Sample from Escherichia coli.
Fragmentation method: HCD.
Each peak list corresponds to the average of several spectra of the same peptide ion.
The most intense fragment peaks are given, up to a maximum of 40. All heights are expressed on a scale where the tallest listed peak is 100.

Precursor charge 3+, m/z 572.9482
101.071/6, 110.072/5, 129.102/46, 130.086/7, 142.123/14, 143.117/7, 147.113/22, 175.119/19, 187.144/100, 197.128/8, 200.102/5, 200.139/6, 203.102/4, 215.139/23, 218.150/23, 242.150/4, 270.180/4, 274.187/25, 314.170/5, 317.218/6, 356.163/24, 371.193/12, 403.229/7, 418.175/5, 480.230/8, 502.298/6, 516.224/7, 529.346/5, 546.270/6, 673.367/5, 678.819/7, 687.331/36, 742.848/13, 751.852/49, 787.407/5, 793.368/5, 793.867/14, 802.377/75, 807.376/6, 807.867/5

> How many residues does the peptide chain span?
Length: 14 residues.

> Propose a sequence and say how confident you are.
1) ITEWRDENGNVEVR, 0.99

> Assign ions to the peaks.
  175.12 y_1
  187.14 a_2
  197.13 b_2-H2O
  215.14 b_2
  274.19 y_2
  403.23 y_3
  502.30 y_4
  673.37 y_6
  678.82 y_11-NH3^2
  687.33 y_11^2
  742.85 y_12-H2O^2
  751.85 y_12^2
  787.41 y_7
  793.37 y_13-H2O^2
  793.87 y_13-NH3^2
  802.38 y_13^2